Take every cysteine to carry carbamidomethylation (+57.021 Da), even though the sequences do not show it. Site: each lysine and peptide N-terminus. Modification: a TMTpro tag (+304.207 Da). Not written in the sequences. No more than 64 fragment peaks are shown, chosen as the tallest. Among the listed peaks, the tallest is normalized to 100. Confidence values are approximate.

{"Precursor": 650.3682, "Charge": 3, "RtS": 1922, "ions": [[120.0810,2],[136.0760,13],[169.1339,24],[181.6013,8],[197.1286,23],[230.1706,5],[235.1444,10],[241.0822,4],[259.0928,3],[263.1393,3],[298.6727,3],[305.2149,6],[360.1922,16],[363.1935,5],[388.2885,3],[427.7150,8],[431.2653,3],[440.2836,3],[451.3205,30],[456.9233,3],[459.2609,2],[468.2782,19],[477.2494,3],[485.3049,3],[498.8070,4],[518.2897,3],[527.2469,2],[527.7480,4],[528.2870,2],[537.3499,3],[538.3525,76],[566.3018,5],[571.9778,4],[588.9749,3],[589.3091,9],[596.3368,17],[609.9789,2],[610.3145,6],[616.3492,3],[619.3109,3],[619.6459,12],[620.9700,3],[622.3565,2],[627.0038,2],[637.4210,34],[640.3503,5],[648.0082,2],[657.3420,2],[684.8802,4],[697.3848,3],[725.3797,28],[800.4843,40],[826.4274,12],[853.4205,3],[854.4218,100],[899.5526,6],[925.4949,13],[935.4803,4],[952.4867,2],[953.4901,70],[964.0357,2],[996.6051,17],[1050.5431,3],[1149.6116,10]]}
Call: YQEEVPVYVSK, probability 99%
Molecular formula: C78[13C]14H143N15[15N]4O26
Cleavages seen: 10 of 10
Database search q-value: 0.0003
Source protein: Centromere/kinetochore protein zw10 homolog (Zw10, O54692)
Neutral mass: 1948.083 Da
Residues the ladder does not order: none
Peaks accounted for: 136.0760 = Imm-Y, 169.1339 = VP-CO internal, 197.1286 = VP internal, 235.1444 = VY-CO internal, 241.0822 = EE-H2O internal, 259.0928 = EE internal, 263.1393 = VY internal, 305.2149 = intact tag, 360.1922 = PVY internal, 440.2836 = a1, 451.3205 = y1, 459.2609 = VPVY internal, 468.2782 = b1, 498.8070 = y6²⁺, 538.3525 = y2, 596.3368 = b2, 637.4210 = y3, 697.3848 = a3, 725.3797 = b3, 800.4843 = y4, 826.4274 = a4, 854.4218 = b4, 899.5526 = y5, 925.4949 = a5, 935.4803 = b5-H2O, 953.4901 = b5, 996.6051 = y6, 1050.5431 = b6, 1149.6116 = b7

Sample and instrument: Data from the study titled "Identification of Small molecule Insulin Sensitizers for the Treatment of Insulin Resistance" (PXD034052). The sample under study is from Mus musculus. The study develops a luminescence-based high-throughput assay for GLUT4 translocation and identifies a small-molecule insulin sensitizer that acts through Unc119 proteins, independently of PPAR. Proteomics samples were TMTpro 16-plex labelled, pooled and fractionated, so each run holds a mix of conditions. Sample conditions: multiplex: pooled TMTpro-16plex channels of mixed experimental conditions. Digested with trypsin. The spectra come from Orbitrap Eclipse, and fragmentation was by HCD.